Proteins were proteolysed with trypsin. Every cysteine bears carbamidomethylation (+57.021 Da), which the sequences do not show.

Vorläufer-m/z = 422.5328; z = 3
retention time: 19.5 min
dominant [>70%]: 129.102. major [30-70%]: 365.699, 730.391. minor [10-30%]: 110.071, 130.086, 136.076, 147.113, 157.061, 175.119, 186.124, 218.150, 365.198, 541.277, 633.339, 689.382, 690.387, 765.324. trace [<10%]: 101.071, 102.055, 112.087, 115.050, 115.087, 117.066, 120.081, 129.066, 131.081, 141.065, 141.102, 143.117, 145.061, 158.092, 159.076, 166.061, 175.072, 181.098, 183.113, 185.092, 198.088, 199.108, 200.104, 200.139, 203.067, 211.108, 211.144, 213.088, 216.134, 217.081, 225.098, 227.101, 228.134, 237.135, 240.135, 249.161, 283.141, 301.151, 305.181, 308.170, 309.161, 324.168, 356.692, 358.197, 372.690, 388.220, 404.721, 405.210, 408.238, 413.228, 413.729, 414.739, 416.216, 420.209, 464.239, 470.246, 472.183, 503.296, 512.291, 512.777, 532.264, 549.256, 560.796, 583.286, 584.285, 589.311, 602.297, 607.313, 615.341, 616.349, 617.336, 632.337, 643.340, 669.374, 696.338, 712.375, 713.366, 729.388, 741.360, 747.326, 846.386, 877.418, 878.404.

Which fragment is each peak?
102.055 = immonium E, 129.102 = y1-H2O, 130.086 = y1-NH3, 147.113 = y1, 175.072 = a2, 200.139 = y2-H2O, 203.067 = b2, 218.150 = y2, 420.209 = y4, 532.264 = y10++, 549.256 = y5, 747.326 = y7-H2O, 765.324 = y7, 846.386 = b8, 878.404 = y8

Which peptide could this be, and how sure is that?
* SDGKISEQ[+0.9840]SDAK (99%)

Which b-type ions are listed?
b2 and b8.